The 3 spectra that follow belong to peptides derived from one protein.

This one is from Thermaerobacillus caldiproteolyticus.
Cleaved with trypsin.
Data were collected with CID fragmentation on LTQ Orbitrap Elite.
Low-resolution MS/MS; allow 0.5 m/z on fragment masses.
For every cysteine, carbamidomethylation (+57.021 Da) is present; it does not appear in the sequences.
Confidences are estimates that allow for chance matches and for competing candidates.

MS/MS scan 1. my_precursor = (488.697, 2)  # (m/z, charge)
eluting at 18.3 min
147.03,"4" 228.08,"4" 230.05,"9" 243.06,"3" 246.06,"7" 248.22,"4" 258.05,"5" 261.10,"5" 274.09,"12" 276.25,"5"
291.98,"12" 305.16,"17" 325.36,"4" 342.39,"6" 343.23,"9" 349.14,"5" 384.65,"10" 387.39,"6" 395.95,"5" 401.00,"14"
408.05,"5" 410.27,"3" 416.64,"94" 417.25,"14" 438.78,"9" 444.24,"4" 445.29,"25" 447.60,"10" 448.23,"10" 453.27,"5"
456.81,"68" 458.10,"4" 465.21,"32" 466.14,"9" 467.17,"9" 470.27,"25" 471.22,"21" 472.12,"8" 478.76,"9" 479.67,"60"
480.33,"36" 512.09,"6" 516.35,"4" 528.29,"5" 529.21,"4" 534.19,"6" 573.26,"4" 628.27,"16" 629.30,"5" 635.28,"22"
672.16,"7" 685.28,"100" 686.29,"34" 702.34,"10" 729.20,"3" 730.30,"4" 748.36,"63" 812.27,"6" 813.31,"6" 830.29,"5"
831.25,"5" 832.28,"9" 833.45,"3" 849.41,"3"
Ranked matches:
1) SGM(+15.99)GYCGTK, probability 0.99
Fragment annotation: 147.03 (y1), 230.05 (y2-H2O), 248.22 (y2), 274.09 (b3-H2O), 291.98 (b3), 305.16 (y3), 343.23 (y6^2), 349.14 (b4), 416.64 (y7^2), 445.29 (y8^2), 448.23 (y4-NH3), 465.21 (y4), 466.14 (y4 13C), 479.67 (precursor-H2O^2), 512.09 (b5), 628.27 (y5), 629.30 (y5 13C), 672.16 (b6), 685.28 (y6), 686.29 (y6 13C), 729.20 (b7), 812.27 (b8-H2O), 830.29 (b8), 832.28 (y7), 833.45 (y7 13C)

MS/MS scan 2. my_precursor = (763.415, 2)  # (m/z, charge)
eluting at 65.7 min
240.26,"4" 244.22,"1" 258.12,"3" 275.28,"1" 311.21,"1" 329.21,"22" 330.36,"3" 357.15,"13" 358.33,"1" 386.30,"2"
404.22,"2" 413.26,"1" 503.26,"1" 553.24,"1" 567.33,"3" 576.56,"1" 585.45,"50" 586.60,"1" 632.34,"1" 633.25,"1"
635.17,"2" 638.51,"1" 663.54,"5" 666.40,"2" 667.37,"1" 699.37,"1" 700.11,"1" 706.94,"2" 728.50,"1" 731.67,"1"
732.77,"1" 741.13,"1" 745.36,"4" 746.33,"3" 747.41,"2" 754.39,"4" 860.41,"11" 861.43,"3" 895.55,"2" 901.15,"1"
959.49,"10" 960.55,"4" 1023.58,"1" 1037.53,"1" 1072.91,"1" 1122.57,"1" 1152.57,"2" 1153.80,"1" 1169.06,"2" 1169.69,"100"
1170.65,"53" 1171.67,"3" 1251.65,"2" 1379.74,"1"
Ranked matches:
1) ISGVPIVNNEVEQK, probability 0.99
Fragment annotation: 240.26 (b3-H2O), 329.21 (a4), 357.15 (b4), 358.33 (b4 13C), 386.30 (y3-H2O), 404.22 (y3), 503.26 (y4), 567.33 (b6), 585.45 (y10^2), 632.34 (y5), 635.17 (y11^2), 663.54 (y12^2), 666.40 (b7), 667.37 (b7 13C), 746.33 (y6), 747.41 (y6 13C), 754.39 (precursor-H2O^2), 860.41 (y7), 861.43 (y7 13C), 959.49 (y8), 960.55 (y8 13C), 1023.58 (b10), 1122.57 (b11), 1169.69 (y10), 1170.65 (y10 13C), 1379.74 (b13)

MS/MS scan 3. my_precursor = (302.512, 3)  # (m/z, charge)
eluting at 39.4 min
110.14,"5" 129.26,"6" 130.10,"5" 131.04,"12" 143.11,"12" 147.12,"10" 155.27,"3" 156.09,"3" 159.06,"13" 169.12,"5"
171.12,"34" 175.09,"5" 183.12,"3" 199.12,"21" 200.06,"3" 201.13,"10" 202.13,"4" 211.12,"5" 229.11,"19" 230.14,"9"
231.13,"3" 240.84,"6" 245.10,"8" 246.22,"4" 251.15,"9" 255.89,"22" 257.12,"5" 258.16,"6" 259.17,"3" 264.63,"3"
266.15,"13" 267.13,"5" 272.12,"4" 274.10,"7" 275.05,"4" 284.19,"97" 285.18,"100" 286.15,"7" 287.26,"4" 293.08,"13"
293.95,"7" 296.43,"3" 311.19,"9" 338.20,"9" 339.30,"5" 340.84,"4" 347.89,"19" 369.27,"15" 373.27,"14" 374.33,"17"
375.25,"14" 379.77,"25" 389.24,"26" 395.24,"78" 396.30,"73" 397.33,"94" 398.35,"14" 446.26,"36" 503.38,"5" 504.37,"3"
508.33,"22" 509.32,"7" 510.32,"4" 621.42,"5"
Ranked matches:
1) (-17.03)-QGGLGIIHK, probability 0.99
Fragment annotation: 110.14 (immonium H), 147.12 (y1), 169.12 (b2), 171.12 (y4^3), 255.89 (y4^2), 284.19 (y2), 340.84 (y6^2), 369.27 (y7^2), 397.33 (y3), 398.35 (y3 13C)

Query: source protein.
Inosine-5'-monophosphate dehydrogenase (guaB, A0A7V9ZA86).

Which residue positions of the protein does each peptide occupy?
QGGLGIIHK (66-74), ISGVPIVNNEVEQK (120-133), SGMGYCGTK (441-449).

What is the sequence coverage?
covered=32; length=488 residues; coverage=7%